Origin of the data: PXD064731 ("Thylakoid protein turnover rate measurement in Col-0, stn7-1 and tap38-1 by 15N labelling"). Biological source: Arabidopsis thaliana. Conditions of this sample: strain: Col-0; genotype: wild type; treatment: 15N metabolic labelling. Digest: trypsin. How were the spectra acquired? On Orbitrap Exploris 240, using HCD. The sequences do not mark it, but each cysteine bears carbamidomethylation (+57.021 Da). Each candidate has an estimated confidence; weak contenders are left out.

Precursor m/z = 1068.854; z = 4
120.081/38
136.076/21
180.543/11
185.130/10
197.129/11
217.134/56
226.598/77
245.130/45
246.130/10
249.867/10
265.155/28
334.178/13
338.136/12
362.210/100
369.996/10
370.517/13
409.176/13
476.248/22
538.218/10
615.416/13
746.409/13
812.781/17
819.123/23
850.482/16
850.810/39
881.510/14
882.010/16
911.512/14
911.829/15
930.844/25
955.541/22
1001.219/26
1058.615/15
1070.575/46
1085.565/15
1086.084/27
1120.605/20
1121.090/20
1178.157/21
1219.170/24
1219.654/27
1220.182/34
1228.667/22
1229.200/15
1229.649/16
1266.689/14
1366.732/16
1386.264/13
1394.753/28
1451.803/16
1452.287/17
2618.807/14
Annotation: 120.081 = imm F, 136.076 = imm Y, 265.155 = y2, 334.178 = int. IYG, 338.136 = b3, 362.210 = y3, 409.176 = b4, 476.248 = y4, 538.218 = b5
Peptide call: [Gln->pyro-Glu]-QPEAEGKIRGTLLLSLAFMEALTIYGLVVALALLFANPFV
Assignment confidence: 0.60
Also possible: nothing close
Measured neutral mass: 4271.387 Da